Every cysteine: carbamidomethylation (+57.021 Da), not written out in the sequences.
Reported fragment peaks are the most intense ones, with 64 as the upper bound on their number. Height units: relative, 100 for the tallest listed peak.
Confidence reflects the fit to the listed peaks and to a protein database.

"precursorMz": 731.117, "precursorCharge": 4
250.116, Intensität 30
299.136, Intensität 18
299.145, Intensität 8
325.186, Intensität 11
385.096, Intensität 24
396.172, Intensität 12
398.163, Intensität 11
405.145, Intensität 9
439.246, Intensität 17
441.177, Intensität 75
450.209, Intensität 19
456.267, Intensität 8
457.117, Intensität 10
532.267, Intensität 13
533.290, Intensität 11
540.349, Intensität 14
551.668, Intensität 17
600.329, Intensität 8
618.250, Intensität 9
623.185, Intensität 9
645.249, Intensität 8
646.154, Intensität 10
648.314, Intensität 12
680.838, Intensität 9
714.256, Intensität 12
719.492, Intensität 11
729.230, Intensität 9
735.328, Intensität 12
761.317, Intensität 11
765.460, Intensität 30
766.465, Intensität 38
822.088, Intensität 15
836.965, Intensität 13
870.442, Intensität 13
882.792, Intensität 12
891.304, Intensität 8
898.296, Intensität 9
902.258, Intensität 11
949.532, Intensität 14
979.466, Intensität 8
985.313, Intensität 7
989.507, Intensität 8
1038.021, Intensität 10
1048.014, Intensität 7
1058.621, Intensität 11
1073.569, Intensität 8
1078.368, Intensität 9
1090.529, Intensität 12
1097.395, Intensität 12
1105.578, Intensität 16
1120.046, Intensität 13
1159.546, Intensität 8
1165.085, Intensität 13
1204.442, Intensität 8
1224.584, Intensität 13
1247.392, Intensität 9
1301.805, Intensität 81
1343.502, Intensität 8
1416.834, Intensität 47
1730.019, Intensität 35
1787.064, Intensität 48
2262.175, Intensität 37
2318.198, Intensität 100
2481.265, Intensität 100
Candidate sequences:
- NYYYGDDDEGSIIDPSRPKPVPAKPK (90%)
PTMs: none; Bond coverage: 9 of 25; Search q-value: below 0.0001; Species: Flavobacterium johnsoniae; Neutral mass: 2920.439 Da
Fragment assignments: 540.349 y5, 1301.805 y12, 1416.834 y13, 765.460 y14++, 1730.019 y16, 1787.064 y17, 1073.569 y20++, 2318.198 y22, 2481.265 y23, 441.177 b3, 250.116 a2

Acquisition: Source organism: Flavobacterium johnsoniae. The sample: medium: CYE medium. Proteolysis was carried out with trypsin. The mass spectrometer was timsTOF Pro.